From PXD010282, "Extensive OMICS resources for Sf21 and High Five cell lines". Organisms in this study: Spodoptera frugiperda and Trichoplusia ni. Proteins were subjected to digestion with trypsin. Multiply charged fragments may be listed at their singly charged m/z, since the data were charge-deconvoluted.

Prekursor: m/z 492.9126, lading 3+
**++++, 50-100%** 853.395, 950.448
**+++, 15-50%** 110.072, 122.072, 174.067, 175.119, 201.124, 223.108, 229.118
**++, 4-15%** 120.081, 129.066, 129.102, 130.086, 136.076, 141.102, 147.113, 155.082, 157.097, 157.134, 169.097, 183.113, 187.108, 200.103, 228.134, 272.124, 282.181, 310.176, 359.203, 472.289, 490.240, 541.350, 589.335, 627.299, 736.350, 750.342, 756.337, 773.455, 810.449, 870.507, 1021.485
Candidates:
1. LDVGAAPPEHWER [99%]
PTMs: none
Chemical formula: C66H97N19O20
Calculated mass: 1475.7157 Da
Share of listed intensity explained: 62%
Backbone bonds with an ion: 8 of 12
Stretches of unproven order: L1-D2, V3-A5, W11-E12
Fragment assignments:
110.07 → imm(H)
129.07 → GA internal
129.10 → VG-CO internal
141.10 → AP-CO internal
157.10 → VG internal
169.10 → AP internal
175.12 → y(1)
200.10 → GAA internal
201.12 → a(2)
228.13 → VGA internal
229.12 → b(2)
272.12 → DVG internal
310.18 → b(3)-H2O
490.24 → y(3)
627.30 → y(4)
756.34 → y(5)
853.40 → y(6)
950.45 → y(7)
1021.49 → y(8)